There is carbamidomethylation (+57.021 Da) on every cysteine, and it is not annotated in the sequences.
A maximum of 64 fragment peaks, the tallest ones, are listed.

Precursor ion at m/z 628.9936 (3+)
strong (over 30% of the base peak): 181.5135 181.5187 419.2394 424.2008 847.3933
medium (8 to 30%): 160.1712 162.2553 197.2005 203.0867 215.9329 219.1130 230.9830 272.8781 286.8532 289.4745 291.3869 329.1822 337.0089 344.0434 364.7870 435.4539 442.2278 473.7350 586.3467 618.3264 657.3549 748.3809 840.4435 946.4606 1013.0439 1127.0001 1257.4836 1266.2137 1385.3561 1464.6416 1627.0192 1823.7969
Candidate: AAVVAELDAVVPESDPFR
Probability correct: 60%
Competing matches: anything else 40%
Observed mass: 1883.959 Da
Peak labels: {"847.3933": "y7", "424.2008": "y7^2+", "419.2394": "y3", "946.4606": "y8", "840.4435": "b9", "473.7350": "y8^2+"}

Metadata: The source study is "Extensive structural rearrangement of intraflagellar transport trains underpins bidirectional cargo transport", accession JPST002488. The material is from Chlamydomonas reinhardtii. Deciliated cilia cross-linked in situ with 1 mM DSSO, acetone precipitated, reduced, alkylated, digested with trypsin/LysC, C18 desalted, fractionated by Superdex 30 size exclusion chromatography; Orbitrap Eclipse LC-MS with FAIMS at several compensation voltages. Conditions of this sample: strain: CC-4422 (dhc1b-3, mt+); genotype: dhc1b-3 temperature-sensitive dynein-2 heavy chain mutant; material: cilia; treatment: 34 °C for 10 hours, in situ DSSO cross-linking; medium: Tris-acetate-phosphate (TAP); extract: DSSO cross-linked peptides, size exclusion chromatography fraction; fraction: SEC C4. Digestion of the proteins employed trypsin. Mass spectrometer: Orbitrap Eclipse.